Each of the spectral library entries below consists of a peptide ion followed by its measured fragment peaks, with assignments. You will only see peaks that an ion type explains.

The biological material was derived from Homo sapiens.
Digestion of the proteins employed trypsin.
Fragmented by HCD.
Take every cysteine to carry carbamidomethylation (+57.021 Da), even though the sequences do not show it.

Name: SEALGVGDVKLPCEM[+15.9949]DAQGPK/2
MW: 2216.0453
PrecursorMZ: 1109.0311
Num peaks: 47
129.10 4 y1-H2O
217.08 5 b2
244.16 6 y2
288.12 17 b3
301.19 13 y3
373.21 2 a4
401.20 4 b4
429.25 5 y4
430.23 2 a5
440.21 6 b5-H2O
458.22 12 b5
500.28 13 y5
529.30 7 a6
539.28 4 b6-H2O
557.29 9 b6
615.32 4 y6
729.34 11 b8
744.86 6 y13^2+
762.35 2 y7
800.41 3 a9
810.40 4 b9-H2O
828.41 10 b9
830.89 5 y15^2+
876.93 3 y17-CH4SO^2+
880.42 4 y16^2+
908.93 10 y17^2+
956.50 6 b10
965.47 7 y18^2+
968.99 3 y19-CH4SO^2+
1001.00 8 y19^2+
1041.59 3 a11
1051.57 7 b11-H2O
1069.59 38 b11
1077.03 100 parent-CH4SO^2+
1084.47 24 y10-CH4SO
1100.03 6 parent-H2O^2+
1100.53 10 parent-H2O^2+ iso1
1148.47 61 y10
1197.56 7 y11-CH4SO
1261.55 20 y11
1389.64 13 y12
1424.72 4 y13-CH4SO
1488.72 13 y13
1603.73 3 y14
1660.76 18 y15
1717.79 3 b16
1816.83 4 y17
Confidence: high